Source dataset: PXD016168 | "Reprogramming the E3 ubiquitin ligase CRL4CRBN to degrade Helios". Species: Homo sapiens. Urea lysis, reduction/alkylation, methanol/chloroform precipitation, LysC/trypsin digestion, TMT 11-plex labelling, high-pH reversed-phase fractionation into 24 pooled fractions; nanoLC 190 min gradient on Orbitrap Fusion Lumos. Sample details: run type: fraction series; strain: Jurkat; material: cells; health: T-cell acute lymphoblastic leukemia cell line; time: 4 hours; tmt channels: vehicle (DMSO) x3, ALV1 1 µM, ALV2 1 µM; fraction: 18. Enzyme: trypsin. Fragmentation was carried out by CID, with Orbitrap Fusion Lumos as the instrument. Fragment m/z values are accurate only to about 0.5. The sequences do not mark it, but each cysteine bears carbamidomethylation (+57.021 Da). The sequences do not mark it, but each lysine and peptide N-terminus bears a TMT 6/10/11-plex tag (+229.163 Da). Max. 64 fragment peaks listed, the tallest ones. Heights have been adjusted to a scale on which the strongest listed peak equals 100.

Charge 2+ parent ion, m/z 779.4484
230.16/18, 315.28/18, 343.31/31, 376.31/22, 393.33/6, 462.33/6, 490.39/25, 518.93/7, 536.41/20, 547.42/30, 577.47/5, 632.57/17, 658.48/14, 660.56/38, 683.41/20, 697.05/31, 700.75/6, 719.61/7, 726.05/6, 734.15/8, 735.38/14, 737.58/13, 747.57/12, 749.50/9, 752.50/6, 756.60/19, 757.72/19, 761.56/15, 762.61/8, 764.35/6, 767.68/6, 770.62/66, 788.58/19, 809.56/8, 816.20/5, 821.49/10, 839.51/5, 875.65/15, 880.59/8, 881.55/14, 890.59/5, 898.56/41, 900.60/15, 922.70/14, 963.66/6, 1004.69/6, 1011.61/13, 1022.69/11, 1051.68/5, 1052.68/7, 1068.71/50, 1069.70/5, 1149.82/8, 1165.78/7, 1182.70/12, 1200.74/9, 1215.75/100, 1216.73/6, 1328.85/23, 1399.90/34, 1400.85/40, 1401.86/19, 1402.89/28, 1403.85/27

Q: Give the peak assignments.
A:
y8 1215.75
y7 1068.71
y5 898.56
b4 660.56
b1 343.31
b3 547.42
b2 490.39
y1 376.31
y2 536.41
y3 683.41
b5 788.58
a1 315.28
b6 875.65
y5-NH3 881.55
y6 1011.61
b8 1182.70
b7 1022.69
y5-H2O 880.59
b8-NH3 1165.78
y8+i 1216.73
b7-H2O 1004.69
y4-H2O 752.50
a2 462.33
y7-NH3 1051.68
y7+i 1069.70

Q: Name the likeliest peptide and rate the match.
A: IFGIQSFCK
Confidence: 0.99

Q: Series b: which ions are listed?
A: b1, b2, b3, b4, b5, b6, b7 and b8.

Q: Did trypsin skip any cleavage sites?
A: Zero missed sites.

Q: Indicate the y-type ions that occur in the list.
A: y1, y2, y3, y5, y6, y7 and y8.

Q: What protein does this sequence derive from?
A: GrpE protein homolog 2, mitochondrial (GRPEL2, Q8TAA5), residues 103 to 111.